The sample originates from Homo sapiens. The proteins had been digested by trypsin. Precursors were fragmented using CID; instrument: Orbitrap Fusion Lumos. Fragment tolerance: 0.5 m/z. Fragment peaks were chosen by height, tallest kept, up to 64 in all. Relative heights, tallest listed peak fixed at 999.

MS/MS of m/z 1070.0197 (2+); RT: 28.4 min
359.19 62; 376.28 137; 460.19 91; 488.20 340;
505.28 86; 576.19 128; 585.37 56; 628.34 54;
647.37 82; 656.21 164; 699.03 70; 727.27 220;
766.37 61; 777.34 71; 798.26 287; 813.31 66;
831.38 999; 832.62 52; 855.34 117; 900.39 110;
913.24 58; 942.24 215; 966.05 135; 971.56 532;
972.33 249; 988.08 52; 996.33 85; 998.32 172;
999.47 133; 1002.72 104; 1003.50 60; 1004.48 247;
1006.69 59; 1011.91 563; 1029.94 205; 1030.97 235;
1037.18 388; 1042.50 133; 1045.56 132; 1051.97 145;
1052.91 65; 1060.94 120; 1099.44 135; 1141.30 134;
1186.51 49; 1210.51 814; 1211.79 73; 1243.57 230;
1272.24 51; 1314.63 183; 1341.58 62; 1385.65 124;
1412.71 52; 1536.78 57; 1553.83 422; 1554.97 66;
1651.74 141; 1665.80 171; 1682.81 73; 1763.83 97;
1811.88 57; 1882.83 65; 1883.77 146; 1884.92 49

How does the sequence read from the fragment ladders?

The precursor ion (m/z 1070.0197, charge 2+) has a neutral mass of 2138.025 Da.

y ladder (C-terminus first), start = water + proton (19.018):
y1 376.28: +357.26 = K(+229.16)
y2 505.28: +129.00 = E
y3 576.19: +70.91 = A
y4 647.37: +71.18 = A
y6 831.38: +184.01 = a gap that fits A + L/I, or P + S (order open)
y ion 998.32: +166.94 = an open gap
y ion 1341.58: +343.26 = an open gap
y ion 1412.71: +71.13 = A
y ion 1651.74: +239.03 = an open gap
Beyond the last y ion, up to the whole peptide (MH+): 487.29 = a gap consistent with E + E, after taking off the terminal +229.16

Start at 1.007 (a proton) and follow the b series from the N-terminus:
b2 488.20: +487.19 = a gap consistent with E + E, after taking off the terminal +229.16
b3 585.37: +97.17 = P
b4 656.21: +70.84 = A
b5 727.27: +71.06 = A
b6 798.26: +70.99 = A
b7 855.34: +57.08 = G
b8 942.24: +86.90 = S
b ion 1141.30: +199.06 = a gap that fits A + Q (order open)

These singly charged ions give only part of the sequence: [gap 487.19]PAAAGS[gap 199.06][gap 166.94][gap 184.01]AAEK[TMT6plex].

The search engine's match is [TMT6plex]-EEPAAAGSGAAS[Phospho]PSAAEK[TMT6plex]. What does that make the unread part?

Gap 487.19 -> [TMT6plex]-EE (487.248)
Gap 199.06 -> GAA (199.096)
Gap 166.94 -> S[Phospho] (166.998)
Gap 184.01 -> PS (184.085)
Total: 2138.030 Da calculated, 2138.025 Da from the precursor.

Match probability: 0.98
What each peak is:
- y1, 376.28
- a2, 460.19
- b2, 488.20
- y2, 505.28
- y3, 576.19
- b3, 585.37
- a4, 628.34
- y4, 647.37
- b4, 656.21
- b5, 727.27
- y16-H3PO4++, 777.34
- b6, 798.26
- y6-H2O, 813.31
- y6, 831.38
- b7, 855.34
- y7-H3PO4, 900.39
- b8, 942.24
- y8-H3PO4, 971.56
- y7, 998.32
- y9-H3PO4, 1042.50
- parent-H2O++, 1060.94
- y10-H3PO4, 1099.44
- b11, 1141.30
- y11-H3PO4, 1186.51
- b12-H3PO4, 1210.51
- y12-H3PO4, 1243.57
- y13-H3PO4, 1314.63
- y12, 1341.58
- y14-H3PO4, 1385.65
- y13, 1412.71
- b16-H3PO4, 1536.78
- y16-H3PO4, 1553.83
- y16-H3PO4 isotope, 1554.97
- y16, 1651.74
- b17-H3PO4, 1665.80
- y17-H3PO4, 1682.81
- b17 or y17-NH3, 1763.83